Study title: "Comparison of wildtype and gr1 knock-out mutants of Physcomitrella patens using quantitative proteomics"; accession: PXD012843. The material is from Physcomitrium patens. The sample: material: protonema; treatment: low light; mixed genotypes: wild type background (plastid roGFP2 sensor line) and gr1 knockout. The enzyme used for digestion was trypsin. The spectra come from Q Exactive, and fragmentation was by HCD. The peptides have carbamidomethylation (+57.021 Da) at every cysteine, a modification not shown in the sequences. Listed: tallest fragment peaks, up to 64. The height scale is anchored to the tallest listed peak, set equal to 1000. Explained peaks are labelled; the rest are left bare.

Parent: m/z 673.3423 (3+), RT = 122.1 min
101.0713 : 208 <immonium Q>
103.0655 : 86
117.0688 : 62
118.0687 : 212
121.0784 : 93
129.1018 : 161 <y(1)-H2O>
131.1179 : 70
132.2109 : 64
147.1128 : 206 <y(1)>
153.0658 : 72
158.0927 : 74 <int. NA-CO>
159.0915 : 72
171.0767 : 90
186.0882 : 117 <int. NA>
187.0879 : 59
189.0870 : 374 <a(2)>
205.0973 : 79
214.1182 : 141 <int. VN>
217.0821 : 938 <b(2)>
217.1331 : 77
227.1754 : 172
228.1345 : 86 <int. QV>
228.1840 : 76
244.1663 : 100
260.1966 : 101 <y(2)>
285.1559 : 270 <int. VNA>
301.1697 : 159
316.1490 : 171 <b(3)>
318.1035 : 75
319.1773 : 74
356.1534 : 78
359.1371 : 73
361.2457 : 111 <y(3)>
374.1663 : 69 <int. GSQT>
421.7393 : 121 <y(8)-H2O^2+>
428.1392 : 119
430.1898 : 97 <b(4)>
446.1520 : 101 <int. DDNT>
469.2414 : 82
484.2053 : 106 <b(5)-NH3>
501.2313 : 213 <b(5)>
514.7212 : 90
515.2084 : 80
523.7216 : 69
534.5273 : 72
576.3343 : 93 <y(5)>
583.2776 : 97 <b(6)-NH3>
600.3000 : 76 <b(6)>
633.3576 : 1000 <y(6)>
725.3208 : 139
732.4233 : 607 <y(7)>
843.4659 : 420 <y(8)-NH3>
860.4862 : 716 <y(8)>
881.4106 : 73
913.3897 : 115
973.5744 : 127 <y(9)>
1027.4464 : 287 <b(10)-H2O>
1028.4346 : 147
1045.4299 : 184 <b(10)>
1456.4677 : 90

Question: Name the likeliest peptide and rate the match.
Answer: SEVNAVDDNTLQVGSQTIK
Reliability: very high